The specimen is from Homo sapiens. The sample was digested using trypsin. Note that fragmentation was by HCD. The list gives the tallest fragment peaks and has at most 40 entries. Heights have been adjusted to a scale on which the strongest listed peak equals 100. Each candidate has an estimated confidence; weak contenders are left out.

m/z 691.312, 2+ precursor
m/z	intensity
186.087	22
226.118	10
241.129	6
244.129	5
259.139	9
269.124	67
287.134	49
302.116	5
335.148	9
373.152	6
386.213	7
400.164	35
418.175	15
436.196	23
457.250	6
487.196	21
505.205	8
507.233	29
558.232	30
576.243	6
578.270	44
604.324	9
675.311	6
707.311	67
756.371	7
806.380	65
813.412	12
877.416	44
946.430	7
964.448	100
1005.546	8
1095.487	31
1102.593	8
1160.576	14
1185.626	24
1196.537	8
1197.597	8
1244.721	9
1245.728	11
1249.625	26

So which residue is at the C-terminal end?
Arginine (R)

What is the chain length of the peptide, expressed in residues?
13 amino acid residues.

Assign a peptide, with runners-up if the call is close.
1. [+43.0058]-AATMSAVEAATC[+57.0215]R (prob. 99%)

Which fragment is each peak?
964.448 y9+ | 707.311 y6+ | 269.124 b3-H2O+ | 806.380 y7+ | 287.134 b3+ | 877.416 y8+ | 578.270 y5+ | 400.164 b4-H2O+ | 1095.487 y10+ | 558.232 b6-H2O+ | 507.233 y4+ | 436.196 y3+ | 186.087 b2+ | 487.196 b5-H2O+ | 418.175 b4+ | 226.118 int(AAT-H2O) | 259.139 a3+ | 335.148 y2+ | 505.205 b5+ | 1196.537 y11+ | 946.430 b10+ | 576.243 b6+ | 675.311 b7+ | 244.129 int(AAT)

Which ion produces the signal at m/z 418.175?
Assignment for m/z 418.175: b4+, i.e. the first 4 residues (AATM), charge 1+.